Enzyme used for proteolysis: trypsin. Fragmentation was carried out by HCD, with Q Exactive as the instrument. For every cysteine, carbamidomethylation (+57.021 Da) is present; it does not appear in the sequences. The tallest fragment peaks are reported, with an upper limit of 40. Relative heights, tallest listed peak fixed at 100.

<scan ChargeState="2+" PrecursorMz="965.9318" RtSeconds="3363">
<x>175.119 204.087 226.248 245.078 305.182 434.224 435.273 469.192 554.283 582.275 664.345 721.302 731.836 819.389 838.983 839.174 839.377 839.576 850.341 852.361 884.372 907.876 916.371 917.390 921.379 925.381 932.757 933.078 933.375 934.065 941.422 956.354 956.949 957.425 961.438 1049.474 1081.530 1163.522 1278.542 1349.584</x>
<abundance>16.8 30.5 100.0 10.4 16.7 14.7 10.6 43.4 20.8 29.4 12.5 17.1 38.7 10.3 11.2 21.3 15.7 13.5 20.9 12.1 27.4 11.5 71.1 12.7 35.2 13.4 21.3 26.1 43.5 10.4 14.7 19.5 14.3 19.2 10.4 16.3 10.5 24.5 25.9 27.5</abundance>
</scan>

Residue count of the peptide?
18 residues.

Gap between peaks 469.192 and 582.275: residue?
The separation is 113.083, consistent with leucine or isoleucine (L/I) at residue mass 113.084.

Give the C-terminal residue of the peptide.
K, that is, lysine.

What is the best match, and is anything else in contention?
[Gln->pyro-Glu]-QLEDIADNKAEGDDESAK, confident, 99%

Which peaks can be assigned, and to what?
305.182 -> y3 | 434.224 -> y4 | 469.192 -> b4 | 554.283 -> a5 | 582.275 -> b5 | 721.302 -> y7 | 731.836 -> y14²⁺ | 850.341 -> y8 | 884.372 -> b17-NH3²⁺ | 921.379 -> y9 | 957.425 -> precursor-NH3²⁺ | 1049.474 -> y10 | 1163.522 -> y11 | 1278.542 -> y12 | 1349.584 -> y13

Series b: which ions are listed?
b4 and b5.

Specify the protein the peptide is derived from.
TSA1-like protein (NAI2, Q9LSB4), residues 322 to 339; the same sequence is also encoded elsewhere (other genes: 2).